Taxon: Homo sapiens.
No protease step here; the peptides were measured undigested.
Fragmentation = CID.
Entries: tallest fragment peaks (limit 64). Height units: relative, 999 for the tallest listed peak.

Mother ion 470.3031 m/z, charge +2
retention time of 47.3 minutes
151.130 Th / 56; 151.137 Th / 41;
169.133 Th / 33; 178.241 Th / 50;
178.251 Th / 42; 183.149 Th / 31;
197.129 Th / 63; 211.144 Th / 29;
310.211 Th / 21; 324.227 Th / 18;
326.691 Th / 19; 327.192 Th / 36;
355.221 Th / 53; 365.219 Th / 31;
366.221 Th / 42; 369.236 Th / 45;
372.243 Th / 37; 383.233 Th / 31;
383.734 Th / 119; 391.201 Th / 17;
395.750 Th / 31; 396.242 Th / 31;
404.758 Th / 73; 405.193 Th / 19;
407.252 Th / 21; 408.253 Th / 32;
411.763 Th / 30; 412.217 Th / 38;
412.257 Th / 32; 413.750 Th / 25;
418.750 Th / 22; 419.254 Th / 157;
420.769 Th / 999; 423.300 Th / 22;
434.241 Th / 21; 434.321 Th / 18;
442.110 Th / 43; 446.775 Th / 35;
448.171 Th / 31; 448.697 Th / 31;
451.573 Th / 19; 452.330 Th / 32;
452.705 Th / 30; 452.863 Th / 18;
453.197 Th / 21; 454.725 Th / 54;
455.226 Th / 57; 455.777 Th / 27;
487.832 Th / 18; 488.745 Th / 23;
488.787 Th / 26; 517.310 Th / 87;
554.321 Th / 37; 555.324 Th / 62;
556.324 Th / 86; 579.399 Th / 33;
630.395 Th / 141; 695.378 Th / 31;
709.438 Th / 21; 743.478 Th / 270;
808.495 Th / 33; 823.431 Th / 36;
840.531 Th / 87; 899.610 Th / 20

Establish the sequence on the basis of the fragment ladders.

The precursor at m/z 470.3031 with charge 2+ has a neutral mass of 938.592 Da.

We read the y series from the C-terminus, starting from water plus a proton (19.018):
y 517.310: +498.292 = a gap, left open
y 630.395: +113.085 = L/I
y 743.478: +113.083 = L/I
y 840.531: +97.053 = P
Delta mass, final y ion to intact peptide (MH+): 99.07 = V

b-ion ladder, read starting at the N-terminus, from a single proton (1.007):
b2 197.129: +196.122 = a gap that could be P + V
b3 310.211: +113.082 = L/I
b4 423.300: +113.089 = L/I
b5 579.399: +156.099 = R
Taking water and the last b ion from MH+ leaves 342.19 = a gap that could be R + W

Result: VPLLR{342.19}, incomplete where a mass is shown. L = Leu or Ile.

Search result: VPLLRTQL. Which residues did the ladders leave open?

342.19 Da is TQL, whose residues add up to 342.190.
The whole peptide comes to 938.591 Da, against 938.592 measured.

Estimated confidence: 99%
Assigned peaks: 169.133 a2, 183.149 internal-PL-CO, 197.129 b2, 211.144 internal-PL, 310.211 b3, 324.227 internal-PLL, 372.243 y6^2, 395.750 b7-H2O^2, 396.242 b7-NH3^2, 404.758 b7^2, 411.763 y7-H2O^2, 412.257 y7-NH3^2, 420.769 y7^2, 423.300 b4, 517.310 y4, 579.399 b5, 630.395 y5, 709.438 internal-PLLRTQ, 743.478 y6, 840.531 y7